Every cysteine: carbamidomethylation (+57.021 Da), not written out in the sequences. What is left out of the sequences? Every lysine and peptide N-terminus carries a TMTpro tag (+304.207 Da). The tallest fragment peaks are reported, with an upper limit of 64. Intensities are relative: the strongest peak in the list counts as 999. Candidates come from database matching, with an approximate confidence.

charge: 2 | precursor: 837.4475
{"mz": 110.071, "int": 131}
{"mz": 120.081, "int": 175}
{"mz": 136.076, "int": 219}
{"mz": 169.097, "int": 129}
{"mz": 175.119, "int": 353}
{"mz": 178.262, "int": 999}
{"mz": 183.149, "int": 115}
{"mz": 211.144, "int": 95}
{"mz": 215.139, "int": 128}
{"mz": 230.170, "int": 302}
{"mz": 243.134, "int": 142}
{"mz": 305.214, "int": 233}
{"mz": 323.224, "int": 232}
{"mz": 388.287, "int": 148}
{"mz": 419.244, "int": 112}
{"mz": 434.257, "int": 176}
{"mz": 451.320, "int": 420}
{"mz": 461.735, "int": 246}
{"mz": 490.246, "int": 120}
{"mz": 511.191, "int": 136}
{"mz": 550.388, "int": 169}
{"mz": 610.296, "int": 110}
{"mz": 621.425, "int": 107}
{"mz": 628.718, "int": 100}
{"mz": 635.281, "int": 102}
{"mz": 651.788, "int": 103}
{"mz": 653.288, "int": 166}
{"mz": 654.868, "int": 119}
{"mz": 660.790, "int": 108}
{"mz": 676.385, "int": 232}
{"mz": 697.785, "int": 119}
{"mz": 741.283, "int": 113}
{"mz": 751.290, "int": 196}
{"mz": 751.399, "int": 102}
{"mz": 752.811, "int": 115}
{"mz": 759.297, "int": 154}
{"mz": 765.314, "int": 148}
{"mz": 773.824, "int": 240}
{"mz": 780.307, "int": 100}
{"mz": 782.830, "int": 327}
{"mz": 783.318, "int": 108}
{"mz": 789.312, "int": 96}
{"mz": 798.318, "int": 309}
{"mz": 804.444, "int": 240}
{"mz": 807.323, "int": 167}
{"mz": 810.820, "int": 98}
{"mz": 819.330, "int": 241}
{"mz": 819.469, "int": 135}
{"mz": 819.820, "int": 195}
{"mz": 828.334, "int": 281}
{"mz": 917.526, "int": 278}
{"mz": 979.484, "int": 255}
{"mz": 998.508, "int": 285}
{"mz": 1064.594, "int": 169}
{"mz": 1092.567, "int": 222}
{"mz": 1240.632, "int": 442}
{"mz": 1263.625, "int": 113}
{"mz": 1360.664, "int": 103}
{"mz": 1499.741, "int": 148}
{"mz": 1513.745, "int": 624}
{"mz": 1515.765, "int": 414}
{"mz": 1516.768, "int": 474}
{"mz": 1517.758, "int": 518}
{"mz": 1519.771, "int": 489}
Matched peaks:
mz,ion
1240.632,y_10
175.119,y_1
998.508,y_8
917.526,b_5
804.444,b_4
305.214,whole tag
676.385,b_3
136.076,imm(Y)
434.257,b_1
120.081,imm(F)
1064.594,b_6
610.296,y_5
Shortlist: {"ELEQLFSQYGR": "very strong, 99%"}
Modified residues: only the fixed ones
Explained intensity: 21%
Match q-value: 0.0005
Neutral mass: 1672.880 Da

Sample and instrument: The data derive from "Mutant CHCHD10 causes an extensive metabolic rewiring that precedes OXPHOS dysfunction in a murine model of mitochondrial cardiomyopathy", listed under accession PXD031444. The sample was sourced from Mus musculus. The sample: material: heart. The peptides result from digestion with trypsin. Acquisition details: instrument Orbitrap Fusion Lumos, fragmentation HCD.